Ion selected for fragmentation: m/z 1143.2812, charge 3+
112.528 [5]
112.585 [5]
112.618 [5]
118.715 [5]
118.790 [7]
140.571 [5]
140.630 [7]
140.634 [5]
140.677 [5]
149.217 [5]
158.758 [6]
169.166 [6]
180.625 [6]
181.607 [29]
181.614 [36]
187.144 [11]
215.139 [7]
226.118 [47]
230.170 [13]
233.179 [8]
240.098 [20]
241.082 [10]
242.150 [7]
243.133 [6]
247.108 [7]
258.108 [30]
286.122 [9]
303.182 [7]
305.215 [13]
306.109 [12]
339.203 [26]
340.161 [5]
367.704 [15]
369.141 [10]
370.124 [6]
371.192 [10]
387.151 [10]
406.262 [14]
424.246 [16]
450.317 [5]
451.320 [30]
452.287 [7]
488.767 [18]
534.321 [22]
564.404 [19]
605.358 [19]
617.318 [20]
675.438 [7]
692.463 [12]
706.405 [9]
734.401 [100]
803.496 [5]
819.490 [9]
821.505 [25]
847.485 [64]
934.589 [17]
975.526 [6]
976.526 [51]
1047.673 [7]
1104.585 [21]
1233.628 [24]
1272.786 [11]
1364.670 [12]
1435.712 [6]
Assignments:
y1 +K[TMTpro] 451.320
y2 +L 564.404
y3 +Q 692.463
y4 +E 821.505
y5 +L 934.589
y6 +L 1047.673
y8 +PQ 1272.786
b1 +[TMTpro]-T 406.262
b2 +Q 534.321
b3 +A 605.358
b4 +E 734.401
b5 +I 847.485
b6 +E 976.526
b7 +Q 1104.585
b8 +E 1233.628
b9 +M 1364.670
b10 +A 1435.712
y3-NH3 675.438
y4-H2O 803.496
a4 706.405
a5 819.490
int. TL-CO 187.144
int. TL 215.139
int. PQ 226.118
int. EQ-H2O 240.098
int. LQ 242.150
int. EI 243.133
int. EQ 258.108
int. PQL 339.203
int. NPQ 340.161
int. EQE-H2O 369.141
int. IEQ 371.192
int. EQE 387.151
int. PQLL 452.287
cleaved tag 305.215
Ranking:
- [TMTpro]-TQAEIEQEMATLQYTNPQLLEQLK[TMTpro], probability 0.99
Elemental formula: C138[13C]14H249N33[15N]4O49S; Monoisotopic mass: 3426.8202 Da; Mass error: +0.5 ppm; Bonds covered: 17 of 23; Protein: pre-mRNA 3' end processing protein WDR33 (WDR33, Q9C0J8); Residues: 537-560; Neutral mass: 3426.822 Da; Order not fixed by the main ion series: T11-N16, P17-Q18

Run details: The sample was taken from Homo sapiens. Conditions of this sample: material: Merkel cell carcinoma cells. Peptides were generated by digestion with trypsin. How were the spectra acquired? On Orbitrap Eclipse, using HCD.